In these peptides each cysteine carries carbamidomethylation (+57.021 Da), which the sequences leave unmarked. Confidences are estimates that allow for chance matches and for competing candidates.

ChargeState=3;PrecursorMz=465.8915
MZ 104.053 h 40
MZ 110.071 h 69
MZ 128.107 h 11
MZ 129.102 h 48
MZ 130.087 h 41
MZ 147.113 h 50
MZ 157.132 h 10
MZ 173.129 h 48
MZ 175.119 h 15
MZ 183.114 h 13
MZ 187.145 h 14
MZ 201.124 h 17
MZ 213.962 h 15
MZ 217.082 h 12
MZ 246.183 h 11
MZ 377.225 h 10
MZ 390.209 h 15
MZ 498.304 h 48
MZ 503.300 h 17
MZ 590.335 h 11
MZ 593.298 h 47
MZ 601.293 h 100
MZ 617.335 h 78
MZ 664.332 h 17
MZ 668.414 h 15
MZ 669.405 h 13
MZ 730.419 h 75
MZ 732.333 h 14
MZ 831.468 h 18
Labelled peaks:
y1+ +K 147.113
y2+ +V 246.183
y3+ +M 377.225
y5+ +SE 593.298
y6+ +A 664.332
b5+ 601.293
b6+ +M 732.333
y1-H2O+ 129.102
y1-NH3+ 130.087
immonium M 104.053
Top hit: IRDTDMASEMVK (0.99)
PTMs: none | Calculated mass: 1394.6534 Da | Explained intensity: 42% | Cleavages seen: 6 of 11 | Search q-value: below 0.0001 | Precursor neutral mass: 1394.653 Da | Residues the ladder does not order: I1-D5, S8-E9
Likely also present: VTINLQSR, 2+, precursor 465.77. Ions: y1+ 175.119, b2+ 201.124, y3+ 390.209, y5+ 617.335, y6+ 730.419, y7+ 831.468

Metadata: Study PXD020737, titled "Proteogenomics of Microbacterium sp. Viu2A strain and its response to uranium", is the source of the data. The sample analysed here came from Microbacterium sp. Recorded for this sample: strain: Viu2A. The proteins had been digested by trypsin. Instrument of acquisition: Q Exactive HF.